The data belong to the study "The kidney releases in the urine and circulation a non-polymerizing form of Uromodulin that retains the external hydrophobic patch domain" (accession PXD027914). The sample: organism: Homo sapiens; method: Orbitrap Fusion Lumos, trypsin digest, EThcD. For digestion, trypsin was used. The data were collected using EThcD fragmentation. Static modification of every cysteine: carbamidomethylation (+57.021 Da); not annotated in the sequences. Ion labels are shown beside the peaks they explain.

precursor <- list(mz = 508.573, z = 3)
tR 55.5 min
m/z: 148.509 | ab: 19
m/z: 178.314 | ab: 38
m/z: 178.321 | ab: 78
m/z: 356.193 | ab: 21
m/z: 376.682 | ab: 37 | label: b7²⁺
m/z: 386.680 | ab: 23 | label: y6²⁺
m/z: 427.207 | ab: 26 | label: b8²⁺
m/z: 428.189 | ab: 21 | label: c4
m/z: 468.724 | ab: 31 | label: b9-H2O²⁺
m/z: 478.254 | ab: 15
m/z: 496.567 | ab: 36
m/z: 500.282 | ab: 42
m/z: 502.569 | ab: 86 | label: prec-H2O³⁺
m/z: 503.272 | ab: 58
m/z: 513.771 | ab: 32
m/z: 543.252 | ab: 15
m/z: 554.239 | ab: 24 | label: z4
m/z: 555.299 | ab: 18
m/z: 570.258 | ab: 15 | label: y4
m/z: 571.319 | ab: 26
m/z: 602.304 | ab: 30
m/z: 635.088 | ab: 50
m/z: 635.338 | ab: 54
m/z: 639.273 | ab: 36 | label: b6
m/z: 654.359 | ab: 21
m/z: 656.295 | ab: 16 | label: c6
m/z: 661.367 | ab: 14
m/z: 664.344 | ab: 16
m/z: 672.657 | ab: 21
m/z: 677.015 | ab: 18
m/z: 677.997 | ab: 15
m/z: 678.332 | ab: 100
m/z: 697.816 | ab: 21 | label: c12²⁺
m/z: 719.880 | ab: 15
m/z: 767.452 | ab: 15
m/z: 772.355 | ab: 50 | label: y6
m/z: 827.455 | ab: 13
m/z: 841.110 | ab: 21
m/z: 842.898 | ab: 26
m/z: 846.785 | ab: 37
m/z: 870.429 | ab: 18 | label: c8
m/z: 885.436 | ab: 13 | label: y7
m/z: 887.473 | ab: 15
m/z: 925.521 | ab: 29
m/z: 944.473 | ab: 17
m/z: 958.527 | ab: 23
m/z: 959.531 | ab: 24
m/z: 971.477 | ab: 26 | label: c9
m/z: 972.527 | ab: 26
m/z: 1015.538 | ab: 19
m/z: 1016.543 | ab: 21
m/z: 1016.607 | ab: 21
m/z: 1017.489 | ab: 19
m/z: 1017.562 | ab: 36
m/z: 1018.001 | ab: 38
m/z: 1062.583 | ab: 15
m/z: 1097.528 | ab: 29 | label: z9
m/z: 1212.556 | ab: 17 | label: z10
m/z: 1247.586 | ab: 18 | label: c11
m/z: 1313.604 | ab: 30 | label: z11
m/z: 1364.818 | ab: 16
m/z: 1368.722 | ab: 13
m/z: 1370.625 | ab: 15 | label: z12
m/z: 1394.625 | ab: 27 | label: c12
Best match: HGTDEVLTTFEM(ox)K (50%); alternatively HGTDEVITTFEM(ox)K (50%)